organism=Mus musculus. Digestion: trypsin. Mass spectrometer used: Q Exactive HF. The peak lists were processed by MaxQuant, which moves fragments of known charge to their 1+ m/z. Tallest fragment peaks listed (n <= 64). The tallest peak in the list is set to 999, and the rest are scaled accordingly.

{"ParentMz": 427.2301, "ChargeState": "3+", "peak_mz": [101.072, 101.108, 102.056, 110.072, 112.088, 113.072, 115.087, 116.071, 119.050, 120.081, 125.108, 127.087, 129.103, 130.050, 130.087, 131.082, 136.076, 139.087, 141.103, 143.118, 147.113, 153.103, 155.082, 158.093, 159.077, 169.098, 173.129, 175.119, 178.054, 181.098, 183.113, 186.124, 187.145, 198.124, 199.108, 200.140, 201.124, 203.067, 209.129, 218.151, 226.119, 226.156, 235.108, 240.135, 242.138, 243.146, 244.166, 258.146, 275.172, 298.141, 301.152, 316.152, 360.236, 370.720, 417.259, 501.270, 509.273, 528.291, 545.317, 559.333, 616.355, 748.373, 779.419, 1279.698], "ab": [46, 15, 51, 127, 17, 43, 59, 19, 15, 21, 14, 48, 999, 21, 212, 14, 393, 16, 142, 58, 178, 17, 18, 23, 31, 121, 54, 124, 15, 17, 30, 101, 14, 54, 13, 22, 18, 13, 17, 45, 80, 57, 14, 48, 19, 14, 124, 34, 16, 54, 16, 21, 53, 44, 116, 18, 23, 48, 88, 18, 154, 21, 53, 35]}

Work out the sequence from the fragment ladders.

With a charge of 3+, the precursor at m/z 427.2301 amounts to 1278.668 Da as a neutral molecule.

y series, reading in from the C-terminus, initial value water plus a proton (19.018):
y1 175.119: +156.101 = R
y2 360.236: +185.117 = K(+57.02)
y3 417.259: +57.023 = G
y4 545.317: +128.058 = Q
y5 616.355: +71.038 = A
y6 779.419: +163.064 = Y
MH+ minus the last y ion: 500.26 = a gap, left open

b series, reading in from the N-terminus, initial value a proton (1.007):
b2 186.124: +185.117 = tentatively G + K, order unknown
b3 301.152: +115.028 = D
b5 501.270: +200.118 = tentatively L/I + S, or T + V, order unknown

So far the sequence reads (185.117 Da)D(200.118 Da)YAQGK[+57.0215]R, with masses in place of the unread parts.

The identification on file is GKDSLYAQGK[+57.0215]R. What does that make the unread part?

The gap of 185.117 is GK, calculated 185.116.
The gap of 200.118 is SL, calculated 200.116.
Its calculated mass is 1278.668 Da, and the precursor gives 1278.668.

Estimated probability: 90%
Fragment assignments:
175.119: y1
360.236: y2
417.259: y3
545.317: y4
616.355: y5
779.419: y6
186.124: b2
301.152: b3
501.270: b5
158.093: y1-NH3
528.291: y4-NH3
169.098: b2-NH3
298.141: int DSL-H2O
316.152: int DSL
101.072: immonium Q
101.108: immonium K
112.088: immonium R-NH3
136.076: immonium Y